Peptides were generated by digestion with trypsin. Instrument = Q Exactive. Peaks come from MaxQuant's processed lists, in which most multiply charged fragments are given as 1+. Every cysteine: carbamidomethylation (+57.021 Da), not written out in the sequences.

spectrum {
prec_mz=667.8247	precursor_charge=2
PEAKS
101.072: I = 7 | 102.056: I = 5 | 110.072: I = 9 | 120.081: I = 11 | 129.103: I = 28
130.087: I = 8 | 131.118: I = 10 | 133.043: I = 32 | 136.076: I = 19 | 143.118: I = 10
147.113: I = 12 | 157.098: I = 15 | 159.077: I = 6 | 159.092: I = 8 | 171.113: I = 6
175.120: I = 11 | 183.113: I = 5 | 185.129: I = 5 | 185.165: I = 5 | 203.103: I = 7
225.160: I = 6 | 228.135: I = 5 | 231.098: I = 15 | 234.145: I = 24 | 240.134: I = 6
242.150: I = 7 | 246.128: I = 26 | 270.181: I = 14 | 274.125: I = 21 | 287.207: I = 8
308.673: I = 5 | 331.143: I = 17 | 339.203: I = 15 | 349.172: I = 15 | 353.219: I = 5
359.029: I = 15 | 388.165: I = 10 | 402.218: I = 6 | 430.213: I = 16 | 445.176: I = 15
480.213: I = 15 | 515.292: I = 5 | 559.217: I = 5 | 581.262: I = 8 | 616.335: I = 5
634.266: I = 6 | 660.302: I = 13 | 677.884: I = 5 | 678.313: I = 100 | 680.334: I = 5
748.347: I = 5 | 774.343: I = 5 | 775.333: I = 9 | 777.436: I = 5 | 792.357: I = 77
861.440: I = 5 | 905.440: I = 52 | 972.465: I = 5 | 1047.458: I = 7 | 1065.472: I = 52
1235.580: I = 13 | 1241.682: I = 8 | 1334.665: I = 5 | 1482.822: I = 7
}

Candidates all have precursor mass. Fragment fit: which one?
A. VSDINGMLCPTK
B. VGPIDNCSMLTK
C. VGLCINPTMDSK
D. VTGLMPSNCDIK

C (VGLCINPTMDSK).

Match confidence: 99%
Explained peaks: 129.103 (a2), 130.087 (y1-NH3), 133.043 (C(cam) immonium), 143.118 (int GL-CO), 147.113 (y1), 157.098 (b2), 171.113 (int GL), 228.135 (int IN), 234.145 (y2), 270.181 (b3), 331.143 (int GLC), 349.172 (y3), 388.165 (y7-NH3++), 402.218 (a4), 430.213 (b4), 445.176 (int PTMD), 480.213 (y4), 581.262 (y5), 660.302 (y6-H2O), 678.313 (y6), 774.343 (y7-H2O), 775.333 (y7-NH3), 792.357 (y7), 905.440 (y8), 1047.458 (y9-H2O), 1065.472 (y9), 1235.580 (y11)